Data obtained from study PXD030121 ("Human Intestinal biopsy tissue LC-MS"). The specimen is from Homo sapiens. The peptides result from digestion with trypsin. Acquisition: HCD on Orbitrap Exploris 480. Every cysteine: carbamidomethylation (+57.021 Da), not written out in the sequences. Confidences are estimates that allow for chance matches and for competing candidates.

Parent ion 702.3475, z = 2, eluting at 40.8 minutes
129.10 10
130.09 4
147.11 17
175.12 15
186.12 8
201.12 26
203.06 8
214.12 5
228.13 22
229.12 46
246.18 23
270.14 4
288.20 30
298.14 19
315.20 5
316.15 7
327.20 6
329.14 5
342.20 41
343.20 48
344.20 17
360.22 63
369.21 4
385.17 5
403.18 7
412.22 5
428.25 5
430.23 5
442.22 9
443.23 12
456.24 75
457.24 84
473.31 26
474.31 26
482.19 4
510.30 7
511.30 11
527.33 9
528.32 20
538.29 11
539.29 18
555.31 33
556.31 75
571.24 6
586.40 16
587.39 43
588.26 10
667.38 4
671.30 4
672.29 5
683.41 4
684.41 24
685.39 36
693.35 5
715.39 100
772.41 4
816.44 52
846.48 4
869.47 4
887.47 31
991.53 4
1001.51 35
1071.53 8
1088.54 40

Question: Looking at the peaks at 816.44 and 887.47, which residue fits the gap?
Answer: The residue mass of alanine (A) is 71.04, which matches the gap of 71.03.

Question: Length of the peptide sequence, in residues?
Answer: It has 13 residues.

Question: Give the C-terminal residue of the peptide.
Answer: Arginine (R).

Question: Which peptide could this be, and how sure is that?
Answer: DSLSNATPCAVLR (99%)

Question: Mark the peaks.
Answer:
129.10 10 unknown
130.09 4 unknown
147.11 17 unknown
175.12 15 y1
186.12 8 unknown
201.12 26 unknown
203.06 8 b2
214.12 5 unknown
228.13 22 unknown
229.12 46 unknown
246.18 23 unknown
270.14 4 ATP internal
288.20 30 y2
298.14 19 b3-18
315.20 5 unknown
316.15 7 b3
327.20 6 unknown
329.14 5 unknown
342.20 41 unknown
343.20 48 unknown
344.20 17 unknown
360.22 63 unknown
369.21 4 unknown
385.17 5 b4-18
403.18 7 b4
412.22 5 unknown
428.25 5 unknown
430.23 5 unknown
442.22 9 unknown
443.23 12 unknown
456.24 75 unknown
457.24 84 unknown
473.31 26 unknown
474.31 26 unknown
482.19 4 unknown
510.30 7 unknown
511.30 11 unknown
527.33 9 unknown
528.32 20 unknown
538.29 11 unknown
539.29 18 unknown
555.31 33 unknown
556.31 75 unknown
571.24 6 b6-17
586.40 16 unknown
587.39 43 unknown
588.26 10 b6
667.38 4 unknown
671.30 4 b7-18
672.29 5 b7-17
683.41 4 unknown
684.41 24 unknown
685.39 36 unknown
693.35 5 p-18(2+)
715.39 100 y6
772.41 4 unknown
816.44 52 y7
846.48 4 unknown
869.47 4 y8-18
887.47 31 y8
991.53 4 unknown
1001.51 35 y9
1071.53 8 y10-17
1088.54 40 y10

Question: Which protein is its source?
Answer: Nitric oxide synthase-interacting protein (NOSIP, Q9Y314), residues 228 to 240.

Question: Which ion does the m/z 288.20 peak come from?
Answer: m/z 288.20, ion y2, the last 2 residues (LR), charge 1+.